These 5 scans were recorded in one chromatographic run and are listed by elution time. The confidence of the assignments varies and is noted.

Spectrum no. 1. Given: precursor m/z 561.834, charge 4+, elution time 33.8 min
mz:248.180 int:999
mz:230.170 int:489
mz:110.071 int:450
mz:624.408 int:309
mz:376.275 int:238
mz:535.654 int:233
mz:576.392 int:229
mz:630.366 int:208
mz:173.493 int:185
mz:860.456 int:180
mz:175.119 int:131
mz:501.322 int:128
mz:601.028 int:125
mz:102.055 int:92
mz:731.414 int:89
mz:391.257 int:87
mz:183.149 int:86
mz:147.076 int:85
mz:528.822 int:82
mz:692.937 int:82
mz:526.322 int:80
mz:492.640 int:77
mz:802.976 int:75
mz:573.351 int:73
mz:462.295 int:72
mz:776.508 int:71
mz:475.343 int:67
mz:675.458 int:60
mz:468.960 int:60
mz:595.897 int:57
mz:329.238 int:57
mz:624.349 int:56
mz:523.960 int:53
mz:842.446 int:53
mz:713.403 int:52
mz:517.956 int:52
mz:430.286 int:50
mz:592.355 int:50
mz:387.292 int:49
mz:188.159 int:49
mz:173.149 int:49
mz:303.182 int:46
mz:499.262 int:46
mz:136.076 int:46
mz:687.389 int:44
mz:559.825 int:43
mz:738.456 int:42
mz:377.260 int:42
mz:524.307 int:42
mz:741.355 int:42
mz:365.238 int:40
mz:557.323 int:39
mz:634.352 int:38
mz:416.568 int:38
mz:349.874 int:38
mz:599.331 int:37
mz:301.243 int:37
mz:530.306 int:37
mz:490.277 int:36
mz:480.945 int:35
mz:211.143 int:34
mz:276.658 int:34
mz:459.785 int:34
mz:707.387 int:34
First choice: [TMT6plex]-VTAETEH[Carbamidomethyl]GK[TMT6plex]TVTVK[TMT6plex]
Confidence: medium
Next best: none close
Identified fragments:
mz:248.180 int:999 = n/a
mz:230.170 int:489 = cleaved tag
mz:110.071 int:450 = H immonium
mz:624.408 int:309 = n/a
mz:376.275 int:238 = y1
mz:535.654 int:233 = n/a
mz:576.392 int:229 = y3
mz:630.366 int:208 = b4
mz:173.493 int:185 = n/a
mz:860.456 int:180 = b6
mz:175.119 int:131 = n/a
mz:501.322 int:128 = b3
mz:601.028 int:125 = n/a
mz:102.055 int:92 = E immonium
mz:731.414 int:89 = b5
mz:391.257 int:87 = n/a
mz:183.149 int:86 = n/a
mz:147.076 int:85 = n/a
mz:528.822 int:82 = n/a
mz:692.937 int:82 = y8^2+
mz:526.322 int:80 = n/a
mz:492.640 int:77 = n/a
mz:802.976 int:75 = n/a
mz:573.351 int:73 = n/a
mz:462.295 int:72 = y8^3+
mz:776.508 int:71 = y5
mz:475.343 int:67 = y2
mz:675.458 int:60 = y4
mz:468.960 int:60 = n/a
mz:595.897 int:57 = y7^2+
mz:329.238 int:57 = b1
mz:624.349 int:56 = n/a
mz:523.960 int:53 = b10^3+
mz:842.446 int:53 = b6-H2O
mz:713.403 int:52 = b5-H2O
mz:517.956 int:52 = n/a
mz:430.286 int:50 = b2
mz:592.355 int:50 = n/a
mz:387.292 int:49 = n/a
mz:188.159 int:49 = n/a
mz:173.149 int:49 = n/a
mz:303.182 int:46 = n/a
mz:499.262 int:46 = n/a
mz:136.076 int:46 = n/a
mz:687.389 int:44 = n/a
mz:559.825 int:43 = n/a
mz:738.456 int:42 = n/a
mz:377.260 int:42 = n/a
mz:524.307 int:42 = n/a
mz:741.355 int:42 = n/a
mz:365.238 int:40 = n/a
mz:557.323 int:39 = n/a
mz:634.352 int:38 = n/a
mz:416.568 int:38 = n/a
mz:349.874 int:38 = n/a
mz:599.331 int:37 = n/a
mz:301.243 int:37 = a1
mz:530.306 int:37 = n/a
mz:490.277 int:36 = b9^3+
mz:480.945 int:35 = n/a
mz:211.143 int:34 = n/a
mz:276.658 int:34 = n/a
mz:459.785 int:34 = n/a
mz:707.387 int:34 = n/a

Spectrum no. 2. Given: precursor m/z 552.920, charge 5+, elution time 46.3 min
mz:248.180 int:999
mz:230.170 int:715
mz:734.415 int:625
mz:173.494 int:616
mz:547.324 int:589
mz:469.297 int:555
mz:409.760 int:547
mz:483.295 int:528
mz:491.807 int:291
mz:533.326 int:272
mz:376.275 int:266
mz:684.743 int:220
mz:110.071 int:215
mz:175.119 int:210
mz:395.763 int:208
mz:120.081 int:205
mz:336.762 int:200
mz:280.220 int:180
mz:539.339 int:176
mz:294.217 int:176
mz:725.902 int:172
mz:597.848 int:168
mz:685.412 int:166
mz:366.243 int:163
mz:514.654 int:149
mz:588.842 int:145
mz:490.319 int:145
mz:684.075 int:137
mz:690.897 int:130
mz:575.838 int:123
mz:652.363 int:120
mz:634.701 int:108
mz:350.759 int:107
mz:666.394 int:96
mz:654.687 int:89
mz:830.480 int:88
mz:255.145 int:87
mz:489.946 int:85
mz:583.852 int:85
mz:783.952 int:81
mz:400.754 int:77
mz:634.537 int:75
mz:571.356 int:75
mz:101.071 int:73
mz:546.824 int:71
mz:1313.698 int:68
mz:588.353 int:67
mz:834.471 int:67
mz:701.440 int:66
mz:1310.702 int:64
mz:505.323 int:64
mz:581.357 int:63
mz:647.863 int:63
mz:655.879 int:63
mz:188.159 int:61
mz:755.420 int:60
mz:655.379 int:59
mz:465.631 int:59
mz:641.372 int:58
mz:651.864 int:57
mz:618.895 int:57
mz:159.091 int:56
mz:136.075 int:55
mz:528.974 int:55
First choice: [TMT6plex]-K[TMT6plex]GSSFQTVSALH[Carbamidomethyl]RENLNK[TMT6plex]
Confidence: medium
Next best: none close
Identified fragments:
mz:248.180 int:999 = n/a
mz:230.170 int:715 = cleaved tag
mz:734.415 int:625 = y10^2+
mz:173.494 int:616 = n/a
mz:547.324 int:589 = b6^2+
mz:469.297 int:555 = n/a
mz:409.760 int:547 = b4^2+
mz:483.295 int:528 = b5^2+
mz:491.807 int:291 = n/a
mz:533.326 int:272 = n/a
mz:376.275 int:266 = y1
mz:684.743 int:220 = n/a
mz:110.071 int:215 = H immonium
mz:175.119 int:210 = n/a
mz:395.763 int:208 = n/a
mz:120.081 int:205 = F immonium
mz:336.762 int:200 = n/a
mz:280.220 int:180 = n/a
mz:539.339 int:176 = n/a
mz:294.217 int:176 = b1^2+
mz:725.902 int:172 = y10-NH3^2+
mz:597.848 int:168 = b7^2+
mz:685.412 int:166 = n/a
mz:366.243 int:163 = b3^2+
mz:514.654 int:149 = n/a
mz:588.842 int:145 = b7-H2O^2+
mz:490.319 int:145 = y2
mz:684.075 int:137 = n/a
mz:690.897 int:130 = b9^2+
mz:575.838 int:123 = n/a
mz:652.363 int:120 = n/a
mz:634.701 int:108 = n/a
mz:350.759 int:107 = n/a
mz:666.394 int:96 = n/a
mz:654.687 int:89 = n/a
mz:830.480 int:88 = n/a
mz:255.145 int:87 = n/a
mz:489.946 int:85 = y10^3+
mz:583.852 int:85 = n/a
mz:783.952 int:81 = y11^2+
mz:400.754 int:77 = b4-H2O^2+
mz:634.537 int:75 = n/a
mz:571.356 int:75 = n/a
mz:101.071 int:73 = Q immonium
mz:546.824 int:71 = n/a
mz:1313.698 int:68 = n/a
mz:588.353 int:67 = n/a
mz:834.471 int:67 = y12^2+
mz:701.440 int:66 = n/a
mz:1310.702 int:64 = n/a
mz:505.323 int:64 = n/a
mz:581.357 int:63 = n/a
mz:647.863 int:63 = n/a
mz:655.879 int:63 = y8^2+ isotope
mz:188.159 int:61 = n/a
mz:755.420 int:60 = n/a
mz:655.379 int:59 = y8^2+
mz:465.631 int:59 = n/a
mz:641.372 int:58 = n/a
mz:651.864 int:57 = n/a
mz:618.895 int:57 = n/a
mz:159.091 int:56 = n/a
mz:136.075 int:55 = n/a
mz:528.974 int:55 = n/a

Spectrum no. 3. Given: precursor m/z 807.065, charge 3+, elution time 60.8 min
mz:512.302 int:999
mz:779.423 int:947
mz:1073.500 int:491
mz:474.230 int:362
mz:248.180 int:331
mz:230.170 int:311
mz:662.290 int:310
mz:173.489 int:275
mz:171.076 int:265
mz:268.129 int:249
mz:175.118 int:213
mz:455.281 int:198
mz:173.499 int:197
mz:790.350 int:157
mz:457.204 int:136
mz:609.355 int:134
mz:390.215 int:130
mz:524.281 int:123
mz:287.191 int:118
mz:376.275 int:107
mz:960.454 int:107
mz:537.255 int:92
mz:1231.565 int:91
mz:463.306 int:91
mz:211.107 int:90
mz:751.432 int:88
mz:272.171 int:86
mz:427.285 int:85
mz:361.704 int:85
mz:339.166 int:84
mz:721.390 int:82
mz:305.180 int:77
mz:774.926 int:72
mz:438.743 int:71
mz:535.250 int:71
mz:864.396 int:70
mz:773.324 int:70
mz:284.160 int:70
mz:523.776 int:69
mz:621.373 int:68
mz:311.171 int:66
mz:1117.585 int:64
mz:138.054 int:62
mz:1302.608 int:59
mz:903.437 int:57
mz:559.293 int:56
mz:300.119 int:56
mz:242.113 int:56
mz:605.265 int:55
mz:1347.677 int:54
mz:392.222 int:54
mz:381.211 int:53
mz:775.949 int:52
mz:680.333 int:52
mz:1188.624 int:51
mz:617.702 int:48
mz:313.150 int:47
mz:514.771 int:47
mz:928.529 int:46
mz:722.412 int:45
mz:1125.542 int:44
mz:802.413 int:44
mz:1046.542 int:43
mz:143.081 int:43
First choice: [TMT6plex]-GPAGPP[Oxidation]GPP[Oxidation]GAAGTP[Oxidation]GLQGMP[Oxidation]GER
Confidence: medium
Next best: none close
Identified fragments:
mz:512.302 int:999 = b4
mz:779.423 int:947 = b7
mz:1073.500 int:491 = y10
mz:474.230 int:362 = y4
mz:248.180 int:331 = n/a
mz:230.170 int:311 = cleaved tag
mz:662.290 int:310 = y6
mz:173.489 int:275 = n/a
mz:171.076 int:265 = internal P[Oxidation]G
mz:268.129 int:249 = internal GPP[Oxidation]
mz:175.118 int:213 = y1
mz:455.281 int:198 = b3
mz:173.499 int:197 = n/a
mz:790.350 int:157 = y7
mz:457.204 int:136 = y4-NH3
mz:609.355 int:134 = b5
mz:390.215 int:130 = n/a
mz:524.281 int:123 = n/a
mz:287.191 int:118 = b1
mz:376.275 int:107 = n/a
mz:960.454 int:107 = y9
mz:537.255 int:92 = y10^2+
mz:1231.565 int:91 = y12
mz:463.306 int:91 = n/a
mz:211.107 int:90 = internal PP[Oxidation]
mz:751.432 int:88 = a7
mz:272.171 int:86 = n/a
mz:427.285 int:85 = a3
mz:361.704 int:85 = n/a
mz:339.166 int:84 = internal AGPP[Oxidation]
mz:721.390 int:82 = n/a
mz:305.180 int:77 = n/a
mz:774.926 int:72 = n/a
mz:438.743 int:71 = n/a
mz:535.250 int:71 = internal PP[Oxidation]GPP[Oxidation]G
mz:864.396 int:70 = n/a
mz:773.324 int:70 = y7-NH3
mz:284.160 int:70 = internal P[Oxidation]GL
mz:523.776 int:69 = n/a
mz:621.373 int:68 = n/a
mz:311.171 int:66 = n/a
mz:1117.585 int:64 = b11
mz:138.054 int:62 = n/a
mz:1302.608 int:59 = y13
mz:903.437 int:57 = y8
mz:559.293 int:56 = n/a
mz:300.119 int:56 = internal P[Oxidation]GE
mz:242.113 int:56 = internal P[Oxidation]GA
mz:605.265 int:55 = y5
mz:1347.677 int:54 = n/a
mz:392.222 int:54 = n/a
mz:381.211 int:53 = n/a
mz:775.949 int:52 = n/a
mz:680.333 int:52 = n/a
mz:1188.624 int:51 = b12
mz:617.702 int:48 = n/a
mz:313.150 int:47 = internal P[Oxidation]GAA
mz:514.771 int:47 = n/a
mz:928.529 int:46 = n/a
mz:722.412 int:45 = n/a
mz:1125.542 int:44 = n/a
mz:802.413 int:44 = n/a
mz:1046.542 int:43 = b10
mz:143.081 int:43 = internal AA

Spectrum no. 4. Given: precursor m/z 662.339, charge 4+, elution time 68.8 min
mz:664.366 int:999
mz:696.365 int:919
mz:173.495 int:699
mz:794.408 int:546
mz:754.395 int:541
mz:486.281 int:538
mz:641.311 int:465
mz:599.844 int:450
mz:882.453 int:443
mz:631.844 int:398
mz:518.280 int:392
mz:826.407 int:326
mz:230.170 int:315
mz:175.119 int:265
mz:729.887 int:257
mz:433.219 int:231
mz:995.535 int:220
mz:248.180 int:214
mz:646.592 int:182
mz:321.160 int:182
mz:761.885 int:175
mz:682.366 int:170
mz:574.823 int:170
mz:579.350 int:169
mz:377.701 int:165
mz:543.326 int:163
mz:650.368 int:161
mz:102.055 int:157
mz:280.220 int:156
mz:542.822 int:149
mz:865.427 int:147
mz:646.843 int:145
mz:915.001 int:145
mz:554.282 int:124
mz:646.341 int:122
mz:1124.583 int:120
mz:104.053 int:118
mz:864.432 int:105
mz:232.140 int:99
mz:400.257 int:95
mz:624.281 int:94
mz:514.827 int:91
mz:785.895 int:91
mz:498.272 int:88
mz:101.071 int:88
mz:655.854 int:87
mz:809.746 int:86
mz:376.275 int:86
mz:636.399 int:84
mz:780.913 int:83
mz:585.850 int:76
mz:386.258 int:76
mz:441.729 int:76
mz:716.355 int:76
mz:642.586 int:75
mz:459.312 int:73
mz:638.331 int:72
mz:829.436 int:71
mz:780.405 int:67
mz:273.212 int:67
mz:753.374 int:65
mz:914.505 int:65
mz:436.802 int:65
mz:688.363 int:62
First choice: [TMT6plex]-K[TMT6plex]M[Oxidation]EGDLNEMEIQLSH[Carbamidomethyl]ANR
Confidence: medium
Next best: none close
Identified fragments:
mz:664.366 int:999 = n/a
mz:696.365 int:919 = b8^2+
mz:173.495 int:699 = n/a
mz:794.408 int:546 = n/a
mz:754.395 int:541 = y6
mz:486.281 int:538 = n/a
mz:641.311 int:465 = y5
mz:599.844 int:450 = n/a
mz:882.453 int:443 = y7
mz:631.844 int:398 = b7^2+
mz:518.280 int:392 = b5^2+
mz:826.407 int:326 = b10^2+
mz:230.170 int:315 = cleaved tag
mz:175.119 int:265 = y1
mz:729.887 int:257 = n/a
mz:433.219 int:231 = y7-NH3^2+
mz:995.535 int:220 = y8
mz:248.180 int:214 = n/a
mz:646.592 int:182 = precursor-CH4SO^4+ isotope
mz:321.160 int:182 = y5^2+
mz:761.885 int:175 = b9^2+
mz:682.366 int:170 = n/a
mz:574.823 int:170 = b6^2+
mz:579.350 int:169 = n/a
mz:377.701 int:165 = y6^2+
mz:543.326 int:163 = n/a
mz:650.368 int:161 = n/a
mz:102.055 int:157 = E immonium
mz:280.220 int:156 = n/a
mz:542.822 int:149 = n/a
mz:865.427 int:147 = y7-NH3
mz:646.843 int:145 = precursor-CH4SO^4+ 2nd isotope
mz:915.001 int:145 = n/a
mz:554.282 int:124 = y4
mz:646.341 int:122 = precursor-CH4SO^4+
mz:1124.583 int:120 = y9
mz:104.053 int:118 = M immonium
mz:864.432 int:105 = n/a
mz:232.140 int:99 = n/a
mz:400.257 int:95 = n/a
mz:624.281 int:94 = y5-NH3
mz:514.827 int:91 = n/a
mz:785.895 int:91 = n/a
mz:498.272 int:88 = y8^2+
mz:101.071 int:88 = Q immonium
mz:655.854 int:87 = n/a
mz:809.746 int:86 = n/a
mz:376.275 int:86 = n/a
mz:636.399 int:84 = n/a
mz:780.913 int:83 = n/a
mz:585.850 int:76 = n/a
mz:386.258 int:76 = n/a
mz:441.729 int:76 = y7^2+
mz:716.355 int:76 = n/a
mz:642.586 int:75 = n/a
mz:459.312 int:73 = n/a
mz:638.331 int:72 = n/a
mz:829.436 int:71 = n/a
mz:780.405 int:67 = n/a
mz:273.212 int:67 = n/a
mz:753.374 int:65 = b9-NH3^2+
mz:914.505 int:65 = n/a
mz:436.802 int:65 = n/a
mz:688.363 int:62 = n/a

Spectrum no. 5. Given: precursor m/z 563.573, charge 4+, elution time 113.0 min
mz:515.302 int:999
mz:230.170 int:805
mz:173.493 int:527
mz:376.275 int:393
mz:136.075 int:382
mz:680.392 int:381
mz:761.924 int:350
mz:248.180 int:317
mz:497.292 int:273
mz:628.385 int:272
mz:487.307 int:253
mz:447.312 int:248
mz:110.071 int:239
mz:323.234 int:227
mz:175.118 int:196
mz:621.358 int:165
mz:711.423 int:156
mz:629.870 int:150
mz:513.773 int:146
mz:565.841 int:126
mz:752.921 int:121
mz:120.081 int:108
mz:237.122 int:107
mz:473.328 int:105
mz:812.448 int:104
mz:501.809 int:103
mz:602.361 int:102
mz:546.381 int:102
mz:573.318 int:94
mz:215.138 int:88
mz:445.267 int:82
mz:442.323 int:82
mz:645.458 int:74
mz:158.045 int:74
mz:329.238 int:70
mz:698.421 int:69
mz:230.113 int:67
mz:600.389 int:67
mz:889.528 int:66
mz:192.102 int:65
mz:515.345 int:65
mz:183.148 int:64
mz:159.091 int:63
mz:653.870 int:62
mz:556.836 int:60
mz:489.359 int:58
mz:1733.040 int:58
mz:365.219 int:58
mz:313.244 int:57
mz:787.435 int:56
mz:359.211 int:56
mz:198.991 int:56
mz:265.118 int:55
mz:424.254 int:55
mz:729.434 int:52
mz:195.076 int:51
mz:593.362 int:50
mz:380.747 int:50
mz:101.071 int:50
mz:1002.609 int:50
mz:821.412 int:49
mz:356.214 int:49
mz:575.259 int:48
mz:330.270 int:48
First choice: [TMT6plex]-GK[Succinyl]LTYTQQLEDLK[TMT6plex]R
Confidence: fairly high
Next best: none close
Residues the ladder does not order: G1-K2, L12-K13
Identified fragments:
mz:515.302 int:999 = b2
mz:230.170 int:805 = cleaved tag
mz:173.493 int:527 = n/a
mz:376.275 int:393 = n/a
mz:136.075 int:382 = Y immonium
mz:680.392 int:381 = y9^2+
mz:761.924 int:350 = y10^2+
mz:248.180 int:317 = n/a
mz:497.292 int:273 = b2-H2O
mz:628.385 int:272 = b3
mz:487.307 int:253 = a2
mz:447.312 int:248 = n/a
mz:110.071 int:239 = n/a
mz:323.234 int:227 = y3^2+
mz:175.118 int:196 = y1
mz:621.358 int:165 = y8-NH3^2+
mz:711.423 int:156 = b4-H2O
mz:629.870 int:150 = y8^2+
mz:513.773 int:146 = n/a
mz:565.841 int:126 = y7^2+
mz:752.921 int:121 = y10-H2O^2+
mz:120.081 int:108 = n/a
mz:237.122 int:107 = internal TY-CO
mz:473.328 int:105 = n/a
mz:812.448 int:104 = y11^2+
mz:501.809 int:103 = y6^2+
mz:602.361 int:102 = n/a
mz:546.381 int:102 = n/a
mz:573.318 int:94 = n/a
mz:215.138 int:88 = internal LT
mz:445.267 int:82 = y5^2+
mz:442.323 int:82 = n/a
mz:645.458 int:74 = y3
mz:158.045 int:74 = n/a
mz:329.238 int:70 = n/a
mz:698.421 int:69 = n/a
mz:230.113 int:67 = internal TQ
mz:600.389 int:67 = a3
mz:889.528 int:66 = y5
mz:192.102 int:65 = n/a
mz:515.345 int:65 = y2-NH3
mz:183.148 int:64 = n/a
mz:159.091 int:63 = n/a
mz:653.870 int:62 = n/a
mz:556.836 int:60 = y7-H2O^2+
mz:489.359 int:58 = n/a
mz:1733.040 int:58 = n/a
mz:365.219 int:58 = b4^2+
mz:313.244 int:57 = n/a
mz:787.435 int:56 = n/a
mz:359.211 int:56 = n/a
mz:198.991 int:56 = n/a
mz:265.118 int:55 = internal TY
mz:424.254 int:55 = n/a
mz:729.434 int:52 = b4
mz:195.076 int:51 = n/a
mz:593.362 int:50 = n/a
mz:380.747 int:50 = y4^2+
mz:101.071 int:50 = Q immonium
mz:1002.609 int:50 = y6
mz:821.412 int:49 = n/a
mz:356.214 int:49 = b4-H2O^2+
mz:575.259 int:48 = n/a
mz:330.270 int:48 = n/a

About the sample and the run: The specimen is from Sus scrofa domesticus. Proteins were digested with trypsin. Precursors were fragmented using HCD; instrument: Orbitrap Fusion.